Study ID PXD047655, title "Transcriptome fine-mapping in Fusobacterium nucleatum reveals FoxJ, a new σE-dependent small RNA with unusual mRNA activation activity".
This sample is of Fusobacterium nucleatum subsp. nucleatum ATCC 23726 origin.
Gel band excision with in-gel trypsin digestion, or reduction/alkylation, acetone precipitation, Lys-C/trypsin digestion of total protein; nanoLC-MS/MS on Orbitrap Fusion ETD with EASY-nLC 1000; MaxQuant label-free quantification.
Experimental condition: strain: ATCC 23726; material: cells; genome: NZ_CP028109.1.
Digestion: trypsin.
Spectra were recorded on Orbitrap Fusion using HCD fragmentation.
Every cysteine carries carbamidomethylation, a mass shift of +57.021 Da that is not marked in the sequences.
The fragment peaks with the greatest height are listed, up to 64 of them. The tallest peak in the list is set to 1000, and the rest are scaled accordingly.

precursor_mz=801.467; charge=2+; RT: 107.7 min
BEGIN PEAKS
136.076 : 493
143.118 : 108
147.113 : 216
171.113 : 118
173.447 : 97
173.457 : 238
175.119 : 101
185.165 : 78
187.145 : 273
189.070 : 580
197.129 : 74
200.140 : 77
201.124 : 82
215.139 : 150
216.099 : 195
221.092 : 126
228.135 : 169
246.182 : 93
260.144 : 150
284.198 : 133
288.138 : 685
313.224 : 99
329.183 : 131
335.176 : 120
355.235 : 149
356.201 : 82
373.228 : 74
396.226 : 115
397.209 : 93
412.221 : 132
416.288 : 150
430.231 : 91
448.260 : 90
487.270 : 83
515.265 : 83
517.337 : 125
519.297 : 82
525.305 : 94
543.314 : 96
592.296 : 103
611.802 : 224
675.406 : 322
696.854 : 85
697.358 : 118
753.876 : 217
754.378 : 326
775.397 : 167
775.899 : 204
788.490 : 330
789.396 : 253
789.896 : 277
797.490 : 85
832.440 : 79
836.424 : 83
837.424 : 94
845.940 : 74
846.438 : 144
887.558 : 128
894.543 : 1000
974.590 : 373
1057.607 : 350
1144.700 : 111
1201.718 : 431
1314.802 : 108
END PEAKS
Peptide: MGVIGGISVLGTTGIVK (secure, 99%)
Molecular formula: C71H128N18O21S; Theoretical neutral mass: 1600.9222 Da; Matched intensity: 35%; Backbone bonds with an ion: 13 of 16; Protein match: Cobalt-precorrin-5B C(1)-methyltransferase (cbiD, Q8REW8); Taxon: Fusobacterium nucleatum; Precursor neutral mass: 1600.919 Da; Residues whose order the peaks leave open: M1-G2, G11-T12, G14-I15
Annotated peaks: [(147.113, "y1"), (246.182, "y2"), (416.288, "y4"), (517.337, "y5"), (675.406, "y7"), (788.490, "y8"), (887.558, "y9"), (974.590, "y10"), (1144.700, "y12"), (1201.718, "y13"), (1314.802, "y14"), (189.070, "b2"), (288.138, "b3"), (515.265, "b6"), (260.144, "a3"), (487.270, "a6"), (228.135, "int. IGG")]